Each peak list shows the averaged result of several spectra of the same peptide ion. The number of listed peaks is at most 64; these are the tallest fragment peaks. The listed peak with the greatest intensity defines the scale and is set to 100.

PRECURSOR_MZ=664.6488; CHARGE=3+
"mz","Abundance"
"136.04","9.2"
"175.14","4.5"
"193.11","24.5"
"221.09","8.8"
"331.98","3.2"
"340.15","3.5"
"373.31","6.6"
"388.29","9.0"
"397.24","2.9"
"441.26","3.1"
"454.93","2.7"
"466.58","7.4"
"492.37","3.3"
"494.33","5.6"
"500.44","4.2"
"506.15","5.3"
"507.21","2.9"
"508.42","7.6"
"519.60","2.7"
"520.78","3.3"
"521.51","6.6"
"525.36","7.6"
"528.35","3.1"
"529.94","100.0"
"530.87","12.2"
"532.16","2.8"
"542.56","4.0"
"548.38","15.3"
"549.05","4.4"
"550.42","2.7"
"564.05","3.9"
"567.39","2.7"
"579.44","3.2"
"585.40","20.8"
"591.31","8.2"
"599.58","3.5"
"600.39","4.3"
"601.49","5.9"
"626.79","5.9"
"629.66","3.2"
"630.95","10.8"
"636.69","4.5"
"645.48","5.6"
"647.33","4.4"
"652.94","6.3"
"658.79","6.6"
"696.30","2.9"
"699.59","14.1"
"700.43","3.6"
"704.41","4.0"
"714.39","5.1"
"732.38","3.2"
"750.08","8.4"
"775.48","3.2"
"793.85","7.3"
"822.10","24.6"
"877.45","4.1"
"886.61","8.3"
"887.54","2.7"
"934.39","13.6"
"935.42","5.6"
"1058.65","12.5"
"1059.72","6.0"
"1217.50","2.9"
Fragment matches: 175.14 = y1, 525.36 = y4, 775.48 = y6, 388.29 = y6^2, 1058.65 = y9, 529.94 = y9^2, 630.95 = y11^2, 699.59 = y12^2, 750.08 = y13^2, 822.10 = y15^2, 548.38 = y15^3, 591.31 = y16^3, 221.09 = b2, 494.33 = b5, 732.38 = b7, 934.39 = b9, 1217.50 = b12, 585.40 = y16-18^3, 714.39 = b7-18, 193.11 = a2, 886.61 = y16^2 or y7-18, 136.04 = Y immonium, 935.42 = b9 M+1, 1059.72 = y9 M+1
Rank 1: GYEGSTHSDPGELHPRPR [99%]
Molecular formula: C84H126N28O29
Explained intensity: 65%
Backbone bonds with an ion: 9 of 17

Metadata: The sample originates from Zea mays. The method of fragmentation was HCD. Fragment tolerance: 0.5 m/z.